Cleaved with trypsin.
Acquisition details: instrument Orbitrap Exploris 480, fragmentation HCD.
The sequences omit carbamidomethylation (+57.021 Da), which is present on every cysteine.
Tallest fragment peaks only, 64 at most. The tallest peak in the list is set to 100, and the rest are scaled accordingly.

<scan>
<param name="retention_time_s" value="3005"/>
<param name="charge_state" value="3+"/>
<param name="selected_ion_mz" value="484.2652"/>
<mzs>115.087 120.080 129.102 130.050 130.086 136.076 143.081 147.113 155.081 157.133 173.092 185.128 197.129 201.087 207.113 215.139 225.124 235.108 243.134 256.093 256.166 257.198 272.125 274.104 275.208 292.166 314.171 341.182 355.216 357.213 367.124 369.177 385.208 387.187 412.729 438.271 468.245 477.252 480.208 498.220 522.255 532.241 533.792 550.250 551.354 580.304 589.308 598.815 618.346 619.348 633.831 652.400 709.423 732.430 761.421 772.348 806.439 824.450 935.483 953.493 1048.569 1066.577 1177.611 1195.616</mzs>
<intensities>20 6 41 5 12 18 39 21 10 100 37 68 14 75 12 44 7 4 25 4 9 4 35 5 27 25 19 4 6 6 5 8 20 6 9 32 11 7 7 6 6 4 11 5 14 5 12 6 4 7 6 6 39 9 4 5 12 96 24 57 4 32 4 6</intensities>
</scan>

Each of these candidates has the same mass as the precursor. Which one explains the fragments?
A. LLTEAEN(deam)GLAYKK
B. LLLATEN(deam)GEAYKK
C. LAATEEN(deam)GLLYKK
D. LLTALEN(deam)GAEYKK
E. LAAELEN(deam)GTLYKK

Candidate E: LAAELEN(deam)GTLYKK. b and y ions with a match: 3 for A, 3 for B, 9 for C, 3 for D and 18 for E.

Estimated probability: 0.99
What each peak is: 147.113 y1, 275.208 y2, 438.271 y3, 551.354 y4, 652.400 y5, 709.423 y6, 355.216 y6++, 824.450 y7, 412.729 y7++, 953.493 y8, 477.252 y8++, 1066.577 y9, 533.792 y9++, 1195.616 y10, 633.831 y11++, 185.128 b2, 256.166 b3, 385.208 b4, 129.102 y1-H2O, 130.086 y1-NH3, 257.198 y2-H2O, 806.439 y7-H2O, 935.483 y8-H2O, 468.245 y8-H2O++, 1048.569 y9-H2O, 1177.611 y10-H2O, 589.308 y10-H2O++, 157.133 a2, 357.213 a4, 115.087 int AA-CO, 143.081 int AA, 173.092 int AE-CO, 197.129 int TL-H2O, 201.087 int AE, 215.139 int TL, 225.124 int EL-H2O, 243.134 int EL, 256.093 int N(deam)GT-H2O, 272.125 int AAE, 274.104 int N(deam)GT, 292.166 int YK, 314.171 int AEL, 387.187 int N(deam)GTL, 136.076 immonium Y